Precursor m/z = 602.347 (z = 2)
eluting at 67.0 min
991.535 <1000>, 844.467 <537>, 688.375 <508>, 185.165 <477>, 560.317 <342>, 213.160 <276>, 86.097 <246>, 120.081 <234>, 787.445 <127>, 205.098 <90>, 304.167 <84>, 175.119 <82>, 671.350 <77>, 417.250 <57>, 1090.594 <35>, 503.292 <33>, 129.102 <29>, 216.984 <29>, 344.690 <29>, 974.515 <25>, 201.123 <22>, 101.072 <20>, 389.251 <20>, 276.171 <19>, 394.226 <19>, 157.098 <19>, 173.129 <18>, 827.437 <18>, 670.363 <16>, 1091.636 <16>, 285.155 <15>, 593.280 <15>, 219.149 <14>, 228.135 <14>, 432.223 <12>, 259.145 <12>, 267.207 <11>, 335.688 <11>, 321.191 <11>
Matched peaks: 175.119 -> y1, 389.251 -> y3, 503.292 -> y4, 560.317 -> y5, 688.375 -> y6, 344.690 -> y6^2, 787.445 -> y7, 394.226 -> y7^2, 844.467 -> y8, 991.535 -> y9, 1090.594 -> y10, 213.160 -> b2, 417.250 -> b4, 670.363 -> y6-H2O, 671.350 -> y6-NH3, 335.688 -> y6-H2O^2, 827.437 -> y8-NH3, 974.515 -> y9-NH3, 185.165 -> a2, 129.102 -> internal GV-CO, 157.098 -> internal GV, 205.098 -> internal FG, 228.135 -> internal VQ, 285.155 -> internal GVQ, 304.167 -> internal VFG, 432.223 -> internal FGVQ, 86.097 -> immonium L/I, 101.072 -> immonium Q, 120.081 -> immonium F
Peptide: LVFGVQGNTLR [99%]
Elemental formula: C54H90N16O15 | Explained intensity: 96% | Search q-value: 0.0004 | From protein: Mitochondrial basic amino acids transporter (SLC25A29, Q8N8R3) | Organism: Homo sapiens | Measured neutral mass: 1202.679 Da | Residues whose order the peaks leave open: T9-L10

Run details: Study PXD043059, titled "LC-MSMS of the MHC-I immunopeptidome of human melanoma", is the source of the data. Material from Homo sapiens was analysed. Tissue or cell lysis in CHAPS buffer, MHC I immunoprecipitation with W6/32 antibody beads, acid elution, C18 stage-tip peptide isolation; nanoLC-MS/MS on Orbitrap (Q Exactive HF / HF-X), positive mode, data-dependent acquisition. Sample conditions: extract: MHC class I immunoprecipitated peptides. Sample preparation did not include digestion with a protease.